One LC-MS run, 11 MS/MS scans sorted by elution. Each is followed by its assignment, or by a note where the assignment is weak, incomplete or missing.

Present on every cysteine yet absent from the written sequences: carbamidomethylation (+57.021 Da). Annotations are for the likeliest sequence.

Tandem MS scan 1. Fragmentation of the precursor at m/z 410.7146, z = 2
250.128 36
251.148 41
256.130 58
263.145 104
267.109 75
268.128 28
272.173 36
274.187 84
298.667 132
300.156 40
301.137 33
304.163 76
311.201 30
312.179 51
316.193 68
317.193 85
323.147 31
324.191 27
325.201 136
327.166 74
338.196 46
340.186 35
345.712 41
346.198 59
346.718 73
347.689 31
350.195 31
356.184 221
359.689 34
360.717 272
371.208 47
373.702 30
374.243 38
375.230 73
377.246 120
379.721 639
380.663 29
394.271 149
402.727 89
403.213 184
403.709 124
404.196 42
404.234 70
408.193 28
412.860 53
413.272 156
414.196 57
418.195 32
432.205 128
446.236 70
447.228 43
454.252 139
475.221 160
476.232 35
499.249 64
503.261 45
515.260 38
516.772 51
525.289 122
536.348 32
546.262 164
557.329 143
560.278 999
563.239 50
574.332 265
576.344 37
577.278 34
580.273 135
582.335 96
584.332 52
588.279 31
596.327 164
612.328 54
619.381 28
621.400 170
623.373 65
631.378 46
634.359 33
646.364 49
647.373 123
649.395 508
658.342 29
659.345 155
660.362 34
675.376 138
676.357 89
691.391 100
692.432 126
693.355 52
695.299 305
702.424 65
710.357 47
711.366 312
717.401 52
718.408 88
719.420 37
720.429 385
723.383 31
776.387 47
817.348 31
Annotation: -
Best candidate: unknown

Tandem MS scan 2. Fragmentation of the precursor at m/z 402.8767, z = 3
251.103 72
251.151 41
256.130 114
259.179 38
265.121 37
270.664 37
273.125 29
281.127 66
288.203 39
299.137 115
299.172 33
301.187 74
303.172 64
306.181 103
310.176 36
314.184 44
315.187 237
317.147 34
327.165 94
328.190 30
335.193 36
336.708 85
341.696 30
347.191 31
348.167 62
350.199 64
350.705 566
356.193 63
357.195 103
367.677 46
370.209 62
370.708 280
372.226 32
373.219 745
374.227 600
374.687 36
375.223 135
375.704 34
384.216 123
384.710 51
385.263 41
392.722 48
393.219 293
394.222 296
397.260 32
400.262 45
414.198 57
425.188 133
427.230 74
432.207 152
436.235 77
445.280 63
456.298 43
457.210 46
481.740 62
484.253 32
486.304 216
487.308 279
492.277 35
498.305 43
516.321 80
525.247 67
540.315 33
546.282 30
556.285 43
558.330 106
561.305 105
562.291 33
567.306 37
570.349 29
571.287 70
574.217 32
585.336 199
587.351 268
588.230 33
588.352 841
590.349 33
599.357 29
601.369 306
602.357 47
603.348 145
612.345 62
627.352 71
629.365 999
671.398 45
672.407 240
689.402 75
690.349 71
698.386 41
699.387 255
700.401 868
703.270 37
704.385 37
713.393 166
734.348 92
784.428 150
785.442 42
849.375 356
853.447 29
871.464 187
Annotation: 397.260 -> y3+ +HLK; 498.305 -> y4+ +T; 612.345 -> y5+ +N; 713.393 -> y6+ +T; 357.195 -> y6++; 784.428 -> y7+ +A; 392.722 -> y7++; 871.464 -> y8+ +S; 436.235 -> y8++; 853.447 -> y8-H2O+; 427.230 -> y8-H2O++
Best candidate: ATYSATNTHLK
Probability: 90%
Modified residues: none
Mass error: +3.5 ppm
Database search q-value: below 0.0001
Residues whose order the peaks leave open: A1-Y3, H9-K11
Probably mixed in: SASIDYSHAEK/3 at m/z 403.19, with 347.191 -> y3+; 484.253 -> y4+; 571.287 -> y5+; 734.348 -> y6+; 849.375 -> y7+

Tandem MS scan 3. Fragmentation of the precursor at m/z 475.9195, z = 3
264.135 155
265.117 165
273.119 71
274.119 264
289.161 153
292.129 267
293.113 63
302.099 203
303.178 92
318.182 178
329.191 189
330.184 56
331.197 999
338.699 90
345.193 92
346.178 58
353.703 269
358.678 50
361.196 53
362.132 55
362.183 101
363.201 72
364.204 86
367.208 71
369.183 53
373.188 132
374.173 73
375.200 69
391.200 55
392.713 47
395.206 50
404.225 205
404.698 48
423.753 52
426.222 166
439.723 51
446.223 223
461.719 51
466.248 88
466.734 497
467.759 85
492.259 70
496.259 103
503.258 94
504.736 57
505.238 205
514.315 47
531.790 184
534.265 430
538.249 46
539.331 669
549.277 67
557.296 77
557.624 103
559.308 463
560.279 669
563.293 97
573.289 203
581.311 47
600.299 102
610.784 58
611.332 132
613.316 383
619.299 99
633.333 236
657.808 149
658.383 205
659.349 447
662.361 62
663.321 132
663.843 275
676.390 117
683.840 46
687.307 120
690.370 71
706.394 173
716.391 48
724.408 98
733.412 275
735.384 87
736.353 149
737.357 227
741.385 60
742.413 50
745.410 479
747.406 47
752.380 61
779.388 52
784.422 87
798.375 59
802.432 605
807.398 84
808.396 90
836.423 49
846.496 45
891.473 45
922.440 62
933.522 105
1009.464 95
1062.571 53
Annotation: 329.191 -> y3+ +PGR; 539.331 -> y5+ +PL; 676.390 -> y6+ +H; 338.699 -> y6++; 733.412 -> y7+ +G; 367.208 -> y7++; 846.496 -> y8+ +I; 423.753 -> y8++; 933.522 -> y9+ +S; 1062.571 -> y10+ +E; 531.790 -> y10++; 613.316 -> y11++ +Y; 663.843 -> y12++ +T; 549.277 -> b10++; 330.184 -> y6-NH3++; 716.391 -> y7-NH3+; 346.178 -> b3-H2O+
Best candidate: VTYESIGHPLPGR
Probability: 99%
Modified residues: none
Mass error: -3.2 ppm
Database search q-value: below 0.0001
Residues whose order the peaks leave open: P9-L10, P11-R13
Probably mixed in: FGSVLDPSK/2 at m/z 475.25, with 292.129 -> b3+; 331.197 -> y3+; 391.200 -> b4+; 446.223 -> y4+; 559.308 -> y5+; 745.410 -> y7+; 802.432 -> y8+

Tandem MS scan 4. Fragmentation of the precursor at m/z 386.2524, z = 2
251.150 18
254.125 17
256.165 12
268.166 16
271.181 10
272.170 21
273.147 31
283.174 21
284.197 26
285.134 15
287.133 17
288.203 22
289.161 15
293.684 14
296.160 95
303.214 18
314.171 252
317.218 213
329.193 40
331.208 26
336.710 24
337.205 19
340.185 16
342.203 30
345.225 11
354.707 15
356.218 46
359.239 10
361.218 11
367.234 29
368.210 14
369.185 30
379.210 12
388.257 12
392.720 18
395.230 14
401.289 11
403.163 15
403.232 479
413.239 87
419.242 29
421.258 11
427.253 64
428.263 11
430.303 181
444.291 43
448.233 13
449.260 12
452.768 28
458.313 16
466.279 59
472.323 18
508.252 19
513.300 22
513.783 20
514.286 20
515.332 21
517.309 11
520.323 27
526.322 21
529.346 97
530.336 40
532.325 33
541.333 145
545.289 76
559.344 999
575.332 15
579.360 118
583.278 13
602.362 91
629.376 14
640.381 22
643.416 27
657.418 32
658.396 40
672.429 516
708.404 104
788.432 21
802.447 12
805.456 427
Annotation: 317.218 -> y3+ +AVK; 430.303 -> y4+ +I; 559.344 -> y5+ +E; 672.429 -> y6+ +I; 342.203 -> b3+ +VIE; 526.322 -> b5+ +IA; 541.333 -> y5-H2O+; 284.197 -> internal IAV; 296.160 -> internal EIA-H2O; 314.171 -> internal EIA; 356.218 -> internal IEI; 413.239 -> internal EIAV; 427.253 -> internal IEIA
Best candidate: VIEIAVK
Probability: 75%
Probably mixed in: IAAVPEIYKR/3 at m/z 387.23, with 256.165 -> b3+; 303.214 -> y2+; 466.279 -> y3+; 579.360 -> y4+; 708.404 -> y5+; 805.456 -> y6+

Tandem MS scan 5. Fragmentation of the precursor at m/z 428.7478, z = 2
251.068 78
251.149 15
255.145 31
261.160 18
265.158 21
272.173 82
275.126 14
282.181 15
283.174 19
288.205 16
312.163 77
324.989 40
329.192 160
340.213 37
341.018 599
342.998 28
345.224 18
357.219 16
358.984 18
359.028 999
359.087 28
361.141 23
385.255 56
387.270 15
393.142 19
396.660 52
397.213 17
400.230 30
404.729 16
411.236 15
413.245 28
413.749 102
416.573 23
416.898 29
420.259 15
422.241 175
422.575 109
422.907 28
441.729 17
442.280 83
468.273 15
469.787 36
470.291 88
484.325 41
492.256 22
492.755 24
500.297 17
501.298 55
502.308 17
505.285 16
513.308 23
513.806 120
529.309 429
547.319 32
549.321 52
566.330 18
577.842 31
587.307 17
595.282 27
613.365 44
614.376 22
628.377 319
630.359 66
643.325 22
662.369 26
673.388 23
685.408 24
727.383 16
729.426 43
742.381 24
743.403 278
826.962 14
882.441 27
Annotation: 329.192 -> y3+ +PGR; 442.280 -> y4+ +L; 529.309 -> y5+ +S; 265.158 -> y5++; 628.377 -> y6+ +V; 743.403 -> y7+ +D; 312.163 -> y3-NH3+
Best candidate: IDVSLPGR
Probability: 95%
Modified residues: none
Mass error: -0.4 ppm
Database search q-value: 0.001
Residues whose order the peaks leave open: P6-R8

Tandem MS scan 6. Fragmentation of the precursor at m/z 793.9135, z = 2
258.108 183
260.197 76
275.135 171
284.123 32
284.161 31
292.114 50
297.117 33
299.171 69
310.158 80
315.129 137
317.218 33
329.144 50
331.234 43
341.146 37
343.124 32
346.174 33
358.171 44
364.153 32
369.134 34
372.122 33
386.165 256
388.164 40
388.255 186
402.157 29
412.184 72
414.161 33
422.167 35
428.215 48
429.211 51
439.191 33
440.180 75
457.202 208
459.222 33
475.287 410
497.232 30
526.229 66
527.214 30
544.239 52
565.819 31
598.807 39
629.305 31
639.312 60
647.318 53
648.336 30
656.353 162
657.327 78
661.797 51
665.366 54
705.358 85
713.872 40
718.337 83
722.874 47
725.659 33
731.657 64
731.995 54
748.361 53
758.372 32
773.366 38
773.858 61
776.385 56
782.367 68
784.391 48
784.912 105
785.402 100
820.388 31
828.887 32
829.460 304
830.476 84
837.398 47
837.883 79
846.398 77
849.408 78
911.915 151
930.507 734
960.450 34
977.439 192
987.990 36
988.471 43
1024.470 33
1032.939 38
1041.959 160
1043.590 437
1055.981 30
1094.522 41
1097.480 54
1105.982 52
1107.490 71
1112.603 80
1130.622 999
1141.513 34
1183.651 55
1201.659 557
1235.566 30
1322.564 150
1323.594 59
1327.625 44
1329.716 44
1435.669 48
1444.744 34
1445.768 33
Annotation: -
Best candidate: no reliable match
A peptide near this m/z would explain some peaks: VAQEMMQQISQEETTGDRDGK/3 at m/z 794.36, with 299.171 -> b3+; 428.215 -> b4+; 748.361 -> y7+; 849.408 -> y8+; 1107.490 -> y10+; 1435.669 -> y13+

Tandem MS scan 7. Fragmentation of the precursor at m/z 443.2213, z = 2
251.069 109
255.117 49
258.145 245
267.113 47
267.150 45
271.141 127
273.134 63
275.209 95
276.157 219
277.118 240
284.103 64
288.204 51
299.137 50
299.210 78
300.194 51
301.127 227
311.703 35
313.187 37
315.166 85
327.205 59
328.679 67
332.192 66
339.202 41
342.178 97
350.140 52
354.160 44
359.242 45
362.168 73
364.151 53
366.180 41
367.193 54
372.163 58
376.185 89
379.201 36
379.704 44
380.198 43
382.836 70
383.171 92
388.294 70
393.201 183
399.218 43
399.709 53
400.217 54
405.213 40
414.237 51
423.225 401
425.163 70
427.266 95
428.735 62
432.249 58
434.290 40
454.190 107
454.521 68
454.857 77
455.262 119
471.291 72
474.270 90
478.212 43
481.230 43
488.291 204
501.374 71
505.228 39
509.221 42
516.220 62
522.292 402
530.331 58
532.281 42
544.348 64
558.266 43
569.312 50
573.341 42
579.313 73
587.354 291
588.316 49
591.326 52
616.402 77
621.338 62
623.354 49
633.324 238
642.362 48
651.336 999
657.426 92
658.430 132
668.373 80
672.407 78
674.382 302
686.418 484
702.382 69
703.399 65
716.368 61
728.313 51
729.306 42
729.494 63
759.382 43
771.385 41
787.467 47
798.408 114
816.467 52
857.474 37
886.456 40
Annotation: 276.157 -> y2+ +EK; 423.225 -> y3+ +F; 522.292 -> y4+ +V; 651.336 -> y5+ +E; 798.408 -> y6+ +F; 399.709 -> y6++; 364.151 -> b3+ +SFE; 258.145 -> y2-H2O+; 405.213 -> y3-H2O+; 633.324 -> y5-H2O+; 376.185 -> internal FEV; 505.228 -> internal EVFE
Best candidate: SFEVFEK
Probability: 98%
Modified residues: none
Mass error: +0.1 ppm
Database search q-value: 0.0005
Residues whose order the peaks leave open: E6-K7
Probably mixed in: VSQYHPDPDLDIIKK/4 at m/z 442.74, with 275.209 -> y2+; 315.166 -> b3+; 388.294 -> y3+; 501.374 -> y4+; 616.402 -> y5+; 729.494 -> y6+

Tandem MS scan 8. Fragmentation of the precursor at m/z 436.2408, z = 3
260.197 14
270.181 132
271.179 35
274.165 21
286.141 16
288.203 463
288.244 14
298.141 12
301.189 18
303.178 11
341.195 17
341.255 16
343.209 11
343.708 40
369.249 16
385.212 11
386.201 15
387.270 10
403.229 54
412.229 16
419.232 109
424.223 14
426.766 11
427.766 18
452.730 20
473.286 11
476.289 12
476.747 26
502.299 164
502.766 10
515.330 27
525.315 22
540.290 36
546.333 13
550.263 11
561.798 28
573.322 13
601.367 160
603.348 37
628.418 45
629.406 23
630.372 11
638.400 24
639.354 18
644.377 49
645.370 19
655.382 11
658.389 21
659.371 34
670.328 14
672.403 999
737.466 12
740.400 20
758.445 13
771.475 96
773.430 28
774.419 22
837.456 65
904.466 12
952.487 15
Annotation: 288.203 -> y2+ +IR; 403.229 -> y3+ +D; 540.290 -> y4+ +H; 639.354 -> y5+ +V; 740.400 -> y6+ +T; 837.456 -> y7+ +P; 419.232 -> y7++; 952.487 -> y8+ +D; 476.747 -> y8++; 561.798 -> y10++ +GL; 271.179 -> y2-NH3+; 386.201 -> y3-NH3+; 286.141 -> internal GLD; 550.263 -> internal PTVHD
Best candidate: ALGLDPTVHDIR
Probability: 99%
Modified residues: none
Mass error: -2.7 ppm
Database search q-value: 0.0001
Residues whose order the peaks leave open: A1-L2, G3-L4, I11-R12
Probably mixed in: VVAVVDLR/2 at m/z 435.77, with 270.181 -> b3+; 369.249 -> b4+; 502.299 -> y4+; 601.367 -> y5+; 672.403 -> y6+; 771.475 -> y7+

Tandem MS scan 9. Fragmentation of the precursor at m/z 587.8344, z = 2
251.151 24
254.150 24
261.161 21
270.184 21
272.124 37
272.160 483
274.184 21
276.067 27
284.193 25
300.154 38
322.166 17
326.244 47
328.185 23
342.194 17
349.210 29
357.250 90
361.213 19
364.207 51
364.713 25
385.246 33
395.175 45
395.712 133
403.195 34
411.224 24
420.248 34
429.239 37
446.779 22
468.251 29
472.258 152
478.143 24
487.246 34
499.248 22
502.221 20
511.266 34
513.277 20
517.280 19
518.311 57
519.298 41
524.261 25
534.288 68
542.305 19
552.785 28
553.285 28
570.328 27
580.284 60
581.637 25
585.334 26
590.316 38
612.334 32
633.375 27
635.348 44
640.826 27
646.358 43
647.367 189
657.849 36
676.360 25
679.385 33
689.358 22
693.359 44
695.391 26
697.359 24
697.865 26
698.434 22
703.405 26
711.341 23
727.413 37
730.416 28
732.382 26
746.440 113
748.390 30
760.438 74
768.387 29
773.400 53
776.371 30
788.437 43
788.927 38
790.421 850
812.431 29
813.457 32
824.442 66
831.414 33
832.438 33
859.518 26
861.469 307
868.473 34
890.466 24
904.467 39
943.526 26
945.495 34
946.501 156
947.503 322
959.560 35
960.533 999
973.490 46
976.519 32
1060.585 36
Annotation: 349.210 -> y3+ +TTK; 420.248 -> y4+ +A; 534.288 -> y5+ +N; 647.367 -> y6+ +L; 746.440 -> y7+ +V; 861.469 -> y8+ +D; 960.533 -> y9+ +V; 429.239 -> b4+; 364.713 -> y7-H2O++; 943.526 -> y9-NH3+; 472.258 -> y9-NH3++; 411.224 -> b4-H2O+; 328.185 -> internal IVD
Best candidate: TIVDVLNATTK
Probability: 90%
Modified residues: none
Mass error: -5.3 ppm
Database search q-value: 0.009
Residues whose order the peaks leave open: T1-I2, T9-K11

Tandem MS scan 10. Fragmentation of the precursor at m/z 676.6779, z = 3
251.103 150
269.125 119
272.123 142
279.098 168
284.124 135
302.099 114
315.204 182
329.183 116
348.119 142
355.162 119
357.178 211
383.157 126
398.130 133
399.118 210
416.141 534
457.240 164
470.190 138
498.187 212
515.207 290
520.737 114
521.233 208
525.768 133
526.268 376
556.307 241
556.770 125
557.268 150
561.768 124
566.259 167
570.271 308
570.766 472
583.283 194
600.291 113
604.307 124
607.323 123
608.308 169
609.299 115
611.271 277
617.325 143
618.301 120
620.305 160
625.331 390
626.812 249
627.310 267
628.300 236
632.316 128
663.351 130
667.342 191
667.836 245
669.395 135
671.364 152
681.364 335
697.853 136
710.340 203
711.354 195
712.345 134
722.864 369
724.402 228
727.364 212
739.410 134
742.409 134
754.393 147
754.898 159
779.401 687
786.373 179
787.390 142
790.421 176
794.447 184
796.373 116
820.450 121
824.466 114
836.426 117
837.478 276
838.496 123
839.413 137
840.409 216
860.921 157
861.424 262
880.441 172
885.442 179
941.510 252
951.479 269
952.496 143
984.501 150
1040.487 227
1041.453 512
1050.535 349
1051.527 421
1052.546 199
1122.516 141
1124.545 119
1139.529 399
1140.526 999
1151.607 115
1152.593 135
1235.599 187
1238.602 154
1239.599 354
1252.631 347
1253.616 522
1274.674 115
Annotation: 315.204 -> y3+ +PAK; 681.364 -> y7+; 794.447 -> y8+ +L; 941.510 -> y9+ +F; 556.307 -> y11++ +GL; 1274.674 -> y12+ +Y; 779.401 -> y15++ +PGE; 836.426 -> y16++ +N; 357.178 -> b3+ +DQL; 607.323 -> y6-NH3+; 663.351 -> y7-H2O+; 329.183 -> a3+
Best candidate: DQLNPGEYGLFLGTAHPAK
Probability: 90%
Modified residues: none
Mass error: +0.3 ppm
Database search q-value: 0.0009
Residues whose order the peaks leave open: D1-L3, P5-E7, G9-L10, G13-H16, P17-K19

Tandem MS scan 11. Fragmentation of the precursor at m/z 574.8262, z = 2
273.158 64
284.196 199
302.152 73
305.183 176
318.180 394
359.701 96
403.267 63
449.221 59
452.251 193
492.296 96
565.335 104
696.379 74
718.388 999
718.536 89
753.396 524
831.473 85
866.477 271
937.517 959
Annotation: 492.296 -> y4+; 718.388 -> y6+ +PE; 359.701 -> y6++; 831.473 -> y7+ +I; 318.180 -> b3+ +FGL; 284.196 -> internal GLI
Best candidate: FGLIPEFIGR
Probability: 75%

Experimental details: Proteins were proteolysed with trypsin. Fragment spectra were generated by HCD and measured on Orbitrap Exploris 480.